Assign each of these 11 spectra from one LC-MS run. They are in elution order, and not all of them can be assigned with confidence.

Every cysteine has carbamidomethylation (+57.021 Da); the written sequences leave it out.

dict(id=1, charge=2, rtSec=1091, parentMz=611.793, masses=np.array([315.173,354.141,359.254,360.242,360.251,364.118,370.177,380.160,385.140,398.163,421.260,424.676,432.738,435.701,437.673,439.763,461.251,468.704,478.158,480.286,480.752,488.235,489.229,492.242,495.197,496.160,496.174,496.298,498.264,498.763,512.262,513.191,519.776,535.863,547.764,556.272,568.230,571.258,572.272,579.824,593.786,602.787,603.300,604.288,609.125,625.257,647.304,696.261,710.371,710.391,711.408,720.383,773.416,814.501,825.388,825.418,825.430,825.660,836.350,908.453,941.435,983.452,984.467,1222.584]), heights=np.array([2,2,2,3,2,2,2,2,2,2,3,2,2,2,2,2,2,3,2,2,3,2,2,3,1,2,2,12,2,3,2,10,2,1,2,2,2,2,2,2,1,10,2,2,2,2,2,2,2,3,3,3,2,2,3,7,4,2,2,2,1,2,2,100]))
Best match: [Gln->pyro-Glu]-QQGTDVDHAIR
Est. probability: 99%
Modified residues: cyclisation to pyroglutamate on the N-terminus
Protein match: Cobalt-zinc-cadmium resistance protein czcA (CCNA_02473, A0A0H3CC70)
Fragment assignments:
- b4-H2O, 380.160
- b4, 398.163
- y9++, 492.242
- y4, 496.298
- b5, 513.191
- y10-NH3++, 547.764
- y10++, 556.272
- prec-H2O++, 602.787
- y6, 710.391
- y7, 825.418
- y8-H2O, 908.453

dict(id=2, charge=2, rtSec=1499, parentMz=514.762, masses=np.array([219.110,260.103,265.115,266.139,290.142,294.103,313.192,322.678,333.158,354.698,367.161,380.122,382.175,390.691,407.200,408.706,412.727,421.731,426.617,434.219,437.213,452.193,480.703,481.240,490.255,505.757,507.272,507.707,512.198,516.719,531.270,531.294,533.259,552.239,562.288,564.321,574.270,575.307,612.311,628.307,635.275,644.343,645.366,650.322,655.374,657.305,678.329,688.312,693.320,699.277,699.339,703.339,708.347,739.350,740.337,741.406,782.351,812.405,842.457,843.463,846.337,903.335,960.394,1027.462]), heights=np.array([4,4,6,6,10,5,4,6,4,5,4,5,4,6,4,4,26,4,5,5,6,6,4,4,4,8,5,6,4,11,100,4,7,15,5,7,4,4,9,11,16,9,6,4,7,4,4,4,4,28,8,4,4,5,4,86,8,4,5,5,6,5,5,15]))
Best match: GETPIPCVR
Est. probability: 99%
Modified residues: only the fixed ones
Protein match: tRNA-specific 2-thiouridylase MnmA (mnmA, P58074)
Fragment assignments:
- y4++, 266.139
- y5++, 322.678
- b4-H2O, 367.161
- y7-H2O++, 412.727
- y7++, 421.731
- y3, 434.219
- prec-H2O++, 505.757
- y4, 531.270
- y6, 741.406
- y7, 842.457

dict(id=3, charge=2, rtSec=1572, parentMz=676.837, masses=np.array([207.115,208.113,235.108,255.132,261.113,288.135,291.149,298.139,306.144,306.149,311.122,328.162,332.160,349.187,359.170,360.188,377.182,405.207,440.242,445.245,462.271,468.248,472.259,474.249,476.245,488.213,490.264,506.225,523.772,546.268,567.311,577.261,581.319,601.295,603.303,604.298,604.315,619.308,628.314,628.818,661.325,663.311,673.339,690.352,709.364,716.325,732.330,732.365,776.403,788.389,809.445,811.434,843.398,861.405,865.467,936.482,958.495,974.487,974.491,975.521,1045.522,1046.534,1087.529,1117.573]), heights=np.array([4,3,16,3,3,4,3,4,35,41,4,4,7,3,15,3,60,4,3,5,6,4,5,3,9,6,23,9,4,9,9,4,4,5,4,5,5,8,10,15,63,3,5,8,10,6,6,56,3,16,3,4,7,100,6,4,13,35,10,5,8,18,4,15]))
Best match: AGIM[Oxidation]TSFSPAAQR
Est. probability: 40%
Lower-ranked matches: none of these - 60%
Fragment assignments:
- y4, 445.245
- b6, 577.261
- y11-NH3++, 604.298
- y7, 776.403
Further peaks fit a co-eluting peptide: SFAAIEAGQAETR [z=2] - b2 235.108, b3 306.144, b4 377.182, y3 405.207, y4 476.245, b5 490.264, b6 619.308, y6 661.325, y7 732.365, y8 861.405, y9 974.491, y10 1045.522

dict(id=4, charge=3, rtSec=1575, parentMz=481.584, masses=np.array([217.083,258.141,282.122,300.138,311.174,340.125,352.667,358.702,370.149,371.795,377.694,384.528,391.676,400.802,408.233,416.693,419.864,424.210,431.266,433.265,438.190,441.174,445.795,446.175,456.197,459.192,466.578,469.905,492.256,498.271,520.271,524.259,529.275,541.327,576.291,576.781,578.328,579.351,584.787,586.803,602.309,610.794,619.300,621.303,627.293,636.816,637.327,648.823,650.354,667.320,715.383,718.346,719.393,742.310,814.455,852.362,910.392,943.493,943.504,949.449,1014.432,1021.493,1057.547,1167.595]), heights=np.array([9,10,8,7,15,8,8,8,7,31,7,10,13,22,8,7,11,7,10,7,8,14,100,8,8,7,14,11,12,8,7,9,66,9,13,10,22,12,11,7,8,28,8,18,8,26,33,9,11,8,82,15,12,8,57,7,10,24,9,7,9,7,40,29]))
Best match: GLSQGGEVHFNGIK
Est. probability: 99%
Modified residues: none
Protein match: ABC membrane transporter, periplasmic component (CCNA_02405, A0A0H3C9P7)
Fragment assignments:
- b3, 258.141
- b9-H2O++, 424.210
- y4, 431.266
- internal HFNG, 456.197
- y9-NH3++, 492.256
- y10-H2O++, 520.271
- y10++, 529.275
- y5, 578.328
- y11-NH3++, 584.787
- y12++, 636.816
- b13++, 648.823
- y6, 715.383
- y7, 814.455
- y8, 943.504
- y10, 1057.547
- y11-H2O, 1167.595

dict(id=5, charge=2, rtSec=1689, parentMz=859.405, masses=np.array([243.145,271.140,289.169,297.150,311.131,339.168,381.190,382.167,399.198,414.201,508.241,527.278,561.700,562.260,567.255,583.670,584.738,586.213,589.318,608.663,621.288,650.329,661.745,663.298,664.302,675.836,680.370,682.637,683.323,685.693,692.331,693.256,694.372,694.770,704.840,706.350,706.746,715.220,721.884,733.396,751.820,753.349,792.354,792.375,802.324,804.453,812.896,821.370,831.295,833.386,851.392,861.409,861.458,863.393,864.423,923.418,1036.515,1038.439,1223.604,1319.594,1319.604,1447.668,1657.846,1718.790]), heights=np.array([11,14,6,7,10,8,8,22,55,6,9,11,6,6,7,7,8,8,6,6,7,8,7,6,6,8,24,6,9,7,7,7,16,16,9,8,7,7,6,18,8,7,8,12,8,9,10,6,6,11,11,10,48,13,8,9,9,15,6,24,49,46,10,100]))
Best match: AGAAQPAIDMGVEM[Oxidation]NAR
Est. probability: 70%
Lower-ranked matches: AGAAQPAIDM[Oxidation]GVEMNAR - 20%
Positional isomers that this scan does not fully resolve.
Protein match: Protein-export protein SecB (secB, B8GW20)
Fragment assignments (top candidate):
- a4, 243.145
- b4, 271.140
- b5-H2O, 381.190
- b5-NH3, 382.167
- b5, 399.198
- y10-H2O++, 567.255
- b8, 680.370
- y7, 792.375
- y8, 923.418
- y9, 1038.439
- y12, 1319.604
- y13, 1447.668

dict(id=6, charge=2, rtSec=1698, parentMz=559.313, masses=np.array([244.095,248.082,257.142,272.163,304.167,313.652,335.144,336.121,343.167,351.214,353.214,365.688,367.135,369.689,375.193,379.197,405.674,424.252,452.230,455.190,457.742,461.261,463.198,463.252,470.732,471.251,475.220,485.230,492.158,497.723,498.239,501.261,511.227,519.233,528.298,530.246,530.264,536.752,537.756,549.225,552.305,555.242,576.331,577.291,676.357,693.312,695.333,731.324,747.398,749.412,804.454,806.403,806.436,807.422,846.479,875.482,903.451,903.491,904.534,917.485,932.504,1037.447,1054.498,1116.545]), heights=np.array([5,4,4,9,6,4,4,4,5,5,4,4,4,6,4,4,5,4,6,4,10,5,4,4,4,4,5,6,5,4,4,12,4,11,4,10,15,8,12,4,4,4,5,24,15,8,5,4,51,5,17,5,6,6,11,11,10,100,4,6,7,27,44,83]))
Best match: TIGVAVSDVTR
Est. probability: 99%
Modified residues: none
Protein match: Putative pre-16S rRNA nuclease (CCNA_02521, B8GZJ7)
Fragment assignments:
- b3, 272.163
- b4-H2O, 353.214
- y7-NH3++, 365.688
- b5-H2O, 424.252
- y5, 577.291
- y6, 676.357
- y7, 747.398
- y8, 846.479
- y9, 903.491

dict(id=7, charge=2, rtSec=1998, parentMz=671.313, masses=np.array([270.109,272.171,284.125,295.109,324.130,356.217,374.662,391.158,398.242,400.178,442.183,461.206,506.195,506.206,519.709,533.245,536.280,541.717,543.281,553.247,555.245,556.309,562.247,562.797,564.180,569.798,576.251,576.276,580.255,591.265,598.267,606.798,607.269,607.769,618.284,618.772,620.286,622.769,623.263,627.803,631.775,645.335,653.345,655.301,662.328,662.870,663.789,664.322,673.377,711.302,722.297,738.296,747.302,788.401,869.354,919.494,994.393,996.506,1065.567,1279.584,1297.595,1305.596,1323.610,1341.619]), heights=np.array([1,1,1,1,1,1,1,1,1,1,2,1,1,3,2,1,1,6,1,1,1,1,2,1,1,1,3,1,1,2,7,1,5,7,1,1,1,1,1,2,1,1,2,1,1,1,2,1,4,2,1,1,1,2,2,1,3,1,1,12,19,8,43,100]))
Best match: ELLTYMM[Oxidation]GDPR
Est. probability: 75%
Lower-ranked matches: ELLTYM[Oxidation]MGDPR - 15%
Positional isomers that this scan does not fully resolve.
Protein match: Phosphate-specific transport system accessory protein PhoU homolog (phoU, B8GYG5)
Fragment assignments (top candidate):
- y2, 272.171
- b3, 356.217
- y5, 591.265
- y10-NH3++, 598.267
- y10++, 606.798
- y6, 722.297
- prec, 1341.619

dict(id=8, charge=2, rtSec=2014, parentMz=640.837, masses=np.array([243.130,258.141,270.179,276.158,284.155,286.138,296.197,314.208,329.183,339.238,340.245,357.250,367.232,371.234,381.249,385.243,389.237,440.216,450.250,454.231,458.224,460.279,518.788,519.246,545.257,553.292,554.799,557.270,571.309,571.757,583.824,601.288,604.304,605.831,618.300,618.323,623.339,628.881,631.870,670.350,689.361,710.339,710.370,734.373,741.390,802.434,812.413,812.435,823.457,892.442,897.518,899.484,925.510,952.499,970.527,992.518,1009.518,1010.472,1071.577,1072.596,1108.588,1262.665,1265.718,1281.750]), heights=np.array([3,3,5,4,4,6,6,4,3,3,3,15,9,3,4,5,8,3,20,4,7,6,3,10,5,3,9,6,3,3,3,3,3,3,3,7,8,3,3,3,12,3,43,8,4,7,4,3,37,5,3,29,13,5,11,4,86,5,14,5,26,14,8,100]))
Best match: ATVGEISYALEK
Est. probability: 99%
Modified residues: none
Protein match: Methylmalonyl-CoA mutase (CCNA_02459, A0A0H3C9U4)
Fragment assignments:
- y2-H2O, 258.141
- y2, 276.158
- internal VGE, 286.138
- b4, 329.183
- y3-H2O, 371.234
- y3, 389.237
- b5-H2O, 440.216
- b5, 458.224
- y4, 460.279
- b6-H2O, 553.292
- y10++, 554.799
- b6, 571.309
- y5, 623.339
- y6, 710.370
- y7, 823.457
- b9, 892.442
- y8, 952.499
- y9, 1009.518
- y10, 1108.588

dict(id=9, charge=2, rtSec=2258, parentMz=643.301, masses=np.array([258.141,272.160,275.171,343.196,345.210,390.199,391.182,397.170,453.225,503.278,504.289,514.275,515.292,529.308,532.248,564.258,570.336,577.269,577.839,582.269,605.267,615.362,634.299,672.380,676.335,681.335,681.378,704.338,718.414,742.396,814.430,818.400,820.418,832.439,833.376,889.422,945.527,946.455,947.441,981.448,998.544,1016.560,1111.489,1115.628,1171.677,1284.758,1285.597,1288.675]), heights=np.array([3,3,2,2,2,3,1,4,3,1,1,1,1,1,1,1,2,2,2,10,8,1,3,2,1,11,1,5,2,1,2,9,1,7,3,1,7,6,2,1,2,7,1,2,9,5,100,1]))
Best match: [Gln->pyro-Glu]-QLDGAHVEFMR
Est. probability: 99%
Modified residues: cyclisation to pyroglutamate on the N-terminus
Protein match: Phospho-2-dehydro-3-deoxyheptonate aldolase (CCNA_02385, A0A0H3CBY3)
Fragment assignments:
- b4, 397.170
- y3, 453.225
- y4-H2O, 564.258
- a6, 577.269
- y4, 582.269
- b6, 605.267
- prec-H2O++, 634.299
- y5, 681.335
- b7, 704.338
- y6, 818.400
- b8, 833.376
- y7, 889.422
- y8, 946.455
- b10, 1111.489
- prec, 1285.597

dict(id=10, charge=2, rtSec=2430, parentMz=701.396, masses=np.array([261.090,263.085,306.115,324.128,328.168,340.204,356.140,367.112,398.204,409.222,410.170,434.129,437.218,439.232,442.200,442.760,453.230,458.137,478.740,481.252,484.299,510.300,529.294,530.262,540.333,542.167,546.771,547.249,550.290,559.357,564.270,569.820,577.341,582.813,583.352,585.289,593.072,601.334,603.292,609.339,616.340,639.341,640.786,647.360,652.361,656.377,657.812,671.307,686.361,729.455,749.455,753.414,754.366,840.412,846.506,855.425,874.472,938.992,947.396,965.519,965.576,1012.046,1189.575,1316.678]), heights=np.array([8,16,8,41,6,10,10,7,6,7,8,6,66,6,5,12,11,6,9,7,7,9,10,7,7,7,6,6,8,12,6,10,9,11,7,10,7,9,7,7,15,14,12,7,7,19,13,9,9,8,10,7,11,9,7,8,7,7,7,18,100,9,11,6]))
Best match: DAHLPIVPEALAR
Est. probability: 90%
Modified residues: none
Protein match: Acetyltransferase, GNAT family (CCNA_00859, A0A0H3C7Z7)
Fragment assignments:
- b3-H2O, 306.115
- b3, 324.128
- a4, 409.222
- b4, 437.218
- b11-H2O++, 569.820
- y6-NH3, 639.341
- b6, 647.360
- y6, 656.377
- y9, 965.576

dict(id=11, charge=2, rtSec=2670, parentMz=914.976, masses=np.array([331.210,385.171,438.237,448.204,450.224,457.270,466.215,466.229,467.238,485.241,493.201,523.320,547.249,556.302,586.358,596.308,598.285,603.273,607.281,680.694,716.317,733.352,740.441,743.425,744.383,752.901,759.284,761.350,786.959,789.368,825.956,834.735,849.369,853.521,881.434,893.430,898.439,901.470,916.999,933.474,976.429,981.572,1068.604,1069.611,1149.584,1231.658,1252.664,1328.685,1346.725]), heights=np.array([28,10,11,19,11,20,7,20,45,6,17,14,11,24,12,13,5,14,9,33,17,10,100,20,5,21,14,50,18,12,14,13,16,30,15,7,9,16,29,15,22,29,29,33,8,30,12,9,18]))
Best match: [Gln->pyro-Glu]-QTATVNYSGALPLAQGVR
Est. probability: 90%
Modified residues: cyclisation to pyroglutamate on the N-terminus
Protein match: aldehyde dehydrogenase (NAD(+)) (CCNA_01274, A0A0H3C7Q9)
Fragment assignments:
- y3, 331.210
- b4, 385.171
- b5-H2O, 466.229
- b6, 598.285
- a7, 733.352
- y7, 740.441
- b7, 761.350
- y8, 853.521
- b10, 976.429
- y10, 981.572
- y11, 1068.604
- y11 13C, 1069.611
- y12, 1231.658
- y13-NH3, 1328.685

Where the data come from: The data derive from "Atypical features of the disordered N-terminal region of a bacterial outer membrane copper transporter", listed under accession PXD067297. The sample was sourced from Caulobacter vibrioides NA1000. Conditions of this sample: strain: NA1000; medium: PYE. The sample was digested using trypsin. Data acquired on timsTOF Pro.